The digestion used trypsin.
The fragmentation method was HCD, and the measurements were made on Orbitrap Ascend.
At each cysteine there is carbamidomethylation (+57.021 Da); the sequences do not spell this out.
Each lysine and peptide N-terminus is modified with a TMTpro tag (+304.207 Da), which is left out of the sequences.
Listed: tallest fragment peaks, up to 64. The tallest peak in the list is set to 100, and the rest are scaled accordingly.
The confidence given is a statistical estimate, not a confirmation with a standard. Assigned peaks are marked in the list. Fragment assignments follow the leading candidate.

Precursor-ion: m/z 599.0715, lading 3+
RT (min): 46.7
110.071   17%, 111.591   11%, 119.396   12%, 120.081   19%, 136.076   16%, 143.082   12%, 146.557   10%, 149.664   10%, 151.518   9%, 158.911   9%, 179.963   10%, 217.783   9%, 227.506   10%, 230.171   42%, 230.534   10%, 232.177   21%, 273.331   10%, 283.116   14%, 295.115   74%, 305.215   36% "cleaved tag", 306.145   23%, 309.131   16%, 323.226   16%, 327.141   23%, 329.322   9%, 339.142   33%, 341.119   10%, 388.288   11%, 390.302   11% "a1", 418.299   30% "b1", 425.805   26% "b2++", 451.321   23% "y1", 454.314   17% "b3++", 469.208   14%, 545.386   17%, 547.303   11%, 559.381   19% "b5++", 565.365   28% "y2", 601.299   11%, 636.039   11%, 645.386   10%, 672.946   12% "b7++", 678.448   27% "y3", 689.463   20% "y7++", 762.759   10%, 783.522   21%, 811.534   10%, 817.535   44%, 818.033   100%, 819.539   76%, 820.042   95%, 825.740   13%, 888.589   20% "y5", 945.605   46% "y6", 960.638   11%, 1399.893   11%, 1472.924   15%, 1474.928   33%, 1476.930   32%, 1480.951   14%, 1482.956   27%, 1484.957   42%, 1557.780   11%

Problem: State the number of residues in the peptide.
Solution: The peptide is 8 residues long.

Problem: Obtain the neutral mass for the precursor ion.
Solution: The neutral mass is 1794.193 Da, from (m/z − 1.00728) × 3.

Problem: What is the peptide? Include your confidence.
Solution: LKGPLLNK
Posterior probability: 99%

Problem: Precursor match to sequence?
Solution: +0.8 ppm, based on a calculated m/z of 599.0710.

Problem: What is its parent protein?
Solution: Complement C3 (C3, P01024), residues 1202 to 1209.